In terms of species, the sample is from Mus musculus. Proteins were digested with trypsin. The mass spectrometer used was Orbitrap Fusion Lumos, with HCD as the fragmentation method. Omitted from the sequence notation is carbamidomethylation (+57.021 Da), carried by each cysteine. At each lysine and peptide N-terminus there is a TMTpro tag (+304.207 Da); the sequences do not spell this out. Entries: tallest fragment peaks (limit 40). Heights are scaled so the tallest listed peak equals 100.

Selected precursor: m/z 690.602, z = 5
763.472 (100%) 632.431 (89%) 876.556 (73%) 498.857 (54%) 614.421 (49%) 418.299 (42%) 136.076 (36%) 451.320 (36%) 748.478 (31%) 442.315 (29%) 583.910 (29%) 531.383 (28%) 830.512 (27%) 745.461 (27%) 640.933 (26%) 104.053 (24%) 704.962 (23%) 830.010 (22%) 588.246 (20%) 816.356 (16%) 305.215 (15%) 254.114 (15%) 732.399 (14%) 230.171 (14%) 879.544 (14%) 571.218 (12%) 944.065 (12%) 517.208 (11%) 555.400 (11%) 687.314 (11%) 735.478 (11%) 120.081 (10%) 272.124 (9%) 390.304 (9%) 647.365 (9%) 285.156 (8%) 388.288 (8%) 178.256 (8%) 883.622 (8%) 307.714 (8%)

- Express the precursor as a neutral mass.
  First m/z − 1.00728, then × 5: 3447.974 Da.

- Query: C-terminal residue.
  Lysine, written K.

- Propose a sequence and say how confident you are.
  IITMLPSSMNAVEVYSGANGILKK
Reliability: 0.99

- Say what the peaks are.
  104.053 (immonium M), 136.076 (immonium Y), 254.114 (int(PSS-H2O)), 272.124 (int(PSS)), 285.156 (int(NAV)), 305.215 (whole tag), 390.304 (a1), 418.299 (b1), 442.315 (y2 2+), 451.320 (y1), 498.857 (y3 2+), 517.208 (int(PSSMN)), 531.383 (b2), 555.400 (y4 2+), 583.910 (y5 2+), 588.246 (int(PSSMNA)), 614.421 (b3-H2O), 632.431 (b3), 640.933 (y6 2+), 704.962 (y8 2+), 735.478 (a4), 745.461 (b4-H2O), 748.478 (y9 2+), 763.472 (b4), 830.010 (y10 2+), 830.512 (y10 2+ isotope), 876.556 (b5), 879.544 (y11 2+), 883.622 (y2), 944.065 (y12 2+)

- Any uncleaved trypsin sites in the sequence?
  Number missed: 1, directly after K23.